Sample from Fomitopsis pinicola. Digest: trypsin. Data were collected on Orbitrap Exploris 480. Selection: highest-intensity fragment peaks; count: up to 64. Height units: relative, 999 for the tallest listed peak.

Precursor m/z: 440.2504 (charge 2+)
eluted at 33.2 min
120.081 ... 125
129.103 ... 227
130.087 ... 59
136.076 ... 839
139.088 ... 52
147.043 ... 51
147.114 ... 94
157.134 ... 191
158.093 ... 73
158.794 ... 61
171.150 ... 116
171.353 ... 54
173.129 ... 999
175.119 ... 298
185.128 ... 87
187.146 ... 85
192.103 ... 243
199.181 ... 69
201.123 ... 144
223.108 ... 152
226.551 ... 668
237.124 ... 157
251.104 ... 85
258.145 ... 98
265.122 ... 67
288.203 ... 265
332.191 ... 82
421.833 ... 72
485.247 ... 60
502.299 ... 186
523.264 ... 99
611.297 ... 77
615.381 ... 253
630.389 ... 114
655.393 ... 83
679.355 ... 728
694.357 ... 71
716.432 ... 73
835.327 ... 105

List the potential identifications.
{"YTIGLGQK": "very high"}

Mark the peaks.
129.103: y1-H2O | 130.087: y1-NH3 | 136.076: imm Y | 147.114: y1 | 237.124: a2 | 258.145: y2-NH3 | 265.122: b2 | 332.191: y3 | 502.299: y5 | 615.381: y6 | 716.432: y7